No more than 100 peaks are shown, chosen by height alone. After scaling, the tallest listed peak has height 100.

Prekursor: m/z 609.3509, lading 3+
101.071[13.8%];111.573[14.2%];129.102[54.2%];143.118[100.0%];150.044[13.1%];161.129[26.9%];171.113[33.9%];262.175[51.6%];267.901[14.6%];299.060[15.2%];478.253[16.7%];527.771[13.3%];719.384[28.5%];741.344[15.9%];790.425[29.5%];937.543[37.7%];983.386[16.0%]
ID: unassigned
Observed mass: 1825.031 Da

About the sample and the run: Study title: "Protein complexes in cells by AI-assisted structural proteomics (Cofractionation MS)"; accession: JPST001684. The biological material was derived from Bacillus subtilis subsp. subtilis str. 168. Protease for the digest: trypsin. Analysis was carried out on Q Exactive.